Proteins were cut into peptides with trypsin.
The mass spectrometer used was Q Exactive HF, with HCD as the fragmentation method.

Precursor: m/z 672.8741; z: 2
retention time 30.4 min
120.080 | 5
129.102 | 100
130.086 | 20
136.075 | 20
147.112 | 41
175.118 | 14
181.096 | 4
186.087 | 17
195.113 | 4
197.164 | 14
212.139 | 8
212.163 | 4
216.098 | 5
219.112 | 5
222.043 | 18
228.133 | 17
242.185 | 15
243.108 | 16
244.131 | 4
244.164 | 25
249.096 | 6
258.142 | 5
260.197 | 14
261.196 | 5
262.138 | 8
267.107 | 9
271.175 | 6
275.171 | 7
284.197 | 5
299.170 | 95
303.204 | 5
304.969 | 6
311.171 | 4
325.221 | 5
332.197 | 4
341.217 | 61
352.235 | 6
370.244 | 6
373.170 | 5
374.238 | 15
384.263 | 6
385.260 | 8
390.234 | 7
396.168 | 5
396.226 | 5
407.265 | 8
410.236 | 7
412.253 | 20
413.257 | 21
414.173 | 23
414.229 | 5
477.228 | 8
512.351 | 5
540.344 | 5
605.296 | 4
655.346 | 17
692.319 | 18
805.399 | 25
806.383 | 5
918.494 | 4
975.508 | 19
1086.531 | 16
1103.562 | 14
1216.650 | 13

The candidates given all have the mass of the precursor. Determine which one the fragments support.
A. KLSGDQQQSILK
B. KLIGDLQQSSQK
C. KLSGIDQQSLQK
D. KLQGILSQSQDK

D, that is, KLQGILSQSQDK. The b and y ion matches total 5 for A, 5 for B, 5 for C and 13 for D.

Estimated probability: 99%
Peak annotations: 129.102 (y1-H2O) | 130.086 (y1-NH3) | 147.112 (y1) | 242.185 (b2) | 244.131 (y2-H2O) | 262.138 (y2) | 284.197 (GIL internal) | 299.170 (LQG internal) | 352.235 (b3-H2O) | 370.244 (b3) | 373.170 (y3-NH3) | 410.236 (b4-NH3) | 412.253 (LQGI internal) | 477.228 (y4) | 512.351 (a5) | 540.344 (b5) | 605.296 (y5) | 692.319 (y6) | 805.399 (y7) | 918.494 (y8) | 975.508 (y9) | 1086.531 (y10-NH3) | 1103.562 (y10) | 1216.650 (y11)